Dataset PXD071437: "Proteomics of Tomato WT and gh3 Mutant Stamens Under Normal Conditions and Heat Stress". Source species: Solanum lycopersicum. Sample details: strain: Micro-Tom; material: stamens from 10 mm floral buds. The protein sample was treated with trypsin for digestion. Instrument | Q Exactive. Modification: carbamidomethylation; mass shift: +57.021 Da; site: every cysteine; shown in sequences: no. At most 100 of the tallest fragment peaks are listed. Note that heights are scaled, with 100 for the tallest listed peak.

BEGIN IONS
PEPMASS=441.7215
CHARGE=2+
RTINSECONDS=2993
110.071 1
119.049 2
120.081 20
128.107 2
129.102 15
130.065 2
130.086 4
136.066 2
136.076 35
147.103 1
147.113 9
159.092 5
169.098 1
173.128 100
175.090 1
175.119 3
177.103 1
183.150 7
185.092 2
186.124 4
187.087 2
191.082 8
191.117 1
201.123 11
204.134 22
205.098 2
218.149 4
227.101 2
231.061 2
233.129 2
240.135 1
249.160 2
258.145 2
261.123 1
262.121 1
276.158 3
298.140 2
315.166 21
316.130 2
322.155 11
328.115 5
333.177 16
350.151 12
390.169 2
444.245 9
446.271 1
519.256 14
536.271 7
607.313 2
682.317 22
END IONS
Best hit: SLYWEGK [99%]
Elemental formula: C42H59N9O12 | Calculated mass: 881.4283 Da | Share of listed intensity explained: 74% | Bond coverage: 5 of 6 | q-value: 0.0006 | Protein match: Delta(24)-sterol reductase (SSR2, A0A0C6G3Q8) | Location: 347-353 | Observed mass: 881.428 Da | Residues whose order the peaks leave open: S1-L2
Peaks accounted for: y1 = 147.11; y2 = 204.13; y3 = 333.18; y4 = 519.26; y5 = 682.32; b2 = 201.12; y1-H2O = 129.10; y1-NH3 = 130.09; y2-H2O = 186.12; y3-H2O = 315.17; a2 = 173.13; int(WE) = 316.13; int(YW-CO) = 322.16; int(YW) = 350.15; Y immonium = 136.08; W immonium = 159.09